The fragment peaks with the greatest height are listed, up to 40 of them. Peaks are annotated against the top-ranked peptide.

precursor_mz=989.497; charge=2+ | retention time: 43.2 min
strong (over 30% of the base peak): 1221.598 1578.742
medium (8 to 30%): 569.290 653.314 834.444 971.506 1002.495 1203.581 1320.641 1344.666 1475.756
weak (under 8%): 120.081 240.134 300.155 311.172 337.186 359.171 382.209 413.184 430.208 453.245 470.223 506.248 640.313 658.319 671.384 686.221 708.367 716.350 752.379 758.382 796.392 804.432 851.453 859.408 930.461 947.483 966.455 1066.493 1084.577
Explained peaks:
| m/z | ion |
|---|---|
| 506.248 | y4 |
| 653.314 | y5 |
| 752.379 | y6 |
| 851.453 | y7 |
| 1221.598 | y11 |
| 300.155 | b3 |
| 658.319 | b6 |
| 1203.581 | y11-18 |
| 413.184 | b4-18 |
| 640.313 | b6-18 |
| 430.208 | int(LGMQ) |
| 470.223 | int(PSADV) |
| 569.290 | int(PSADVV) |
| 120.081 | imm(F) |
Best candidate: ELGMQVVPSADVVFTEEK 90%
Modified residues: none
Explained intensity: 41%
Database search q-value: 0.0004
From protein: sulfate adenylyltransferase (PPAR00522_LOCUS21808, A0A7S0VKW8)
Measured neutral mass: 1976.979 Da
Residues the ladder does not order: E1-G3, M4-V6, P8-D11, T15-K18
Looks chimeric with: QNC(+57.02)DNALEDVNISDYEIHYITNPAR (3+), giving y6 671.384, y7 834.444, y8 971.506, y13 1578.742

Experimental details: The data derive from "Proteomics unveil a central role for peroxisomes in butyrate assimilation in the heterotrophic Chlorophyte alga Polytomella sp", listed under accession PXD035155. Species sampled: Polytomella sp. SAG 198.80. Experimental condition: strain: SAG 198.80; material: cells; medium: HBP medium with butyrate (1 gC/L); time: exponential growth phase. The protease used was trypsin. The experiment used Q Exactive HF as its mass spectrometer.